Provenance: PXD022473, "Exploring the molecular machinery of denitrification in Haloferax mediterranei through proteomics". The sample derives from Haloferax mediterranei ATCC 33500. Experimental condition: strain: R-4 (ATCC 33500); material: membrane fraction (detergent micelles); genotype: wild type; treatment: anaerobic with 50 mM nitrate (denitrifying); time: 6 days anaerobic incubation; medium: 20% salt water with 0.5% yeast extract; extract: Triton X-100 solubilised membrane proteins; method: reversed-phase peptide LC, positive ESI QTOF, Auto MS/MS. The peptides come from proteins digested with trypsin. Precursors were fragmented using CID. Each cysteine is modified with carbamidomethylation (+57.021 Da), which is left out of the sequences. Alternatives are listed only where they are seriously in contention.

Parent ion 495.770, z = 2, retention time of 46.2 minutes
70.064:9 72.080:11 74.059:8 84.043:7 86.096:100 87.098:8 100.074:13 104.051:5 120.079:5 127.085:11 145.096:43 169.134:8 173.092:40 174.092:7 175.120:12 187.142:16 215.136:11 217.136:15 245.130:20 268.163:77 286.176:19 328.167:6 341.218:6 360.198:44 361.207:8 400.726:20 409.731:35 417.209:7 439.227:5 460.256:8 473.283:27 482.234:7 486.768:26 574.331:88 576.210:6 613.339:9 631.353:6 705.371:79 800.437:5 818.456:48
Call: ATLMTLGQR, probable, 90%
Molecular formula: C41H75N13O13S | Calculated monoisotopic mass: 989.5328 Da | Matched intensity: 83% | Cleavages seen: 7 of 8 | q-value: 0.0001 | Source protein: DUF2267 domain-containing protein (HFX_1777, I3R5H2) | Residues whose order the peaks leave open: G7-Q8
Interpreted peaks: 175.12 y1; 360.20 y3; 473.28 y4; 574.33 y5; 705.37 y6; 818.46 y7; 409.73 y7^2; 460.26 y8^2; 173.09 b2; 286.18 b3; 631.35 b6; 800.44 y7-H2O; 400.73 y7-H2O^2; 268.16 b3-H2O; 613.34 b6-H2O; 145.10 a2; 486.77 parent-H2O^2; 217.14 internal LM-CO; 245.13 internal LM; 74.06 Imm-T; 86.10 Imm-L/I; 104.05 Imm-M